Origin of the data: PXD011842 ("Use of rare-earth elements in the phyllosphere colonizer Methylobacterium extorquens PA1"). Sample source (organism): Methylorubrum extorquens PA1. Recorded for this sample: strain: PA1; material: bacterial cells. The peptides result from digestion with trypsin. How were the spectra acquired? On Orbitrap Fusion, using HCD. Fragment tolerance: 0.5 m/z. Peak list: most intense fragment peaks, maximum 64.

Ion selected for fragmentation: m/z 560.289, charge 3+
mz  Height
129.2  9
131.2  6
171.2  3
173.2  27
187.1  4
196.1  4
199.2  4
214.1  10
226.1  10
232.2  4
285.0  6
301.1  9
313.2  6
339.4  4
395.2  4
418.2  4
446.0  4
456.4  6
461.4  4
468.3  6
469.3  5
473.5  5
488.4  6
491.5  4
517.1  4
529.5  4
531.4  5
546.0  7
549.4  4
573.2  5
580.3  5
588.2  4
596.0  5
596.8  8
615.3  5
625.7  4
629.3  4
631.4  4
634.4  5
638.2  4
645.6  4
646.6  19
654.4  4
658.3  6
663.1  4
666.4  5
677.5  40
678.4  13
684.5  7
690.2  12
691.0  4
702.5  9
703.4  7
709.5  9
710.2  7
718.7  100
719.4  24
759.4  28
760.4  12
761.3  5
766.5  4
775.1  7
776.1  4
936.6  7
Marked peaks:
y1-H2O 129.2
b1 131.2
b2-H2O 226.1
b3 301.1
y3 395.2
y5 580.3
y11^2+ 596.0
y12^2+ 646.6
y6 677.5
y6 M+1 678.4
y13^2+ 690.2
y14-H2O^2+ 709.5
y14^2+ 718.7
b8 759.4
b8 M+1 760.4
y15^2+ 775.1
Candidate sequences: {"(+43.01)-SIGSTGGRQDPGKTFK": "fairly high"}
Theoretical neutral mass: 1677.8434 Da | Taxon: Methylorubrum extorquens | Order taken from the database: G6-R8, Q9-D10, G12-K13, T14-K16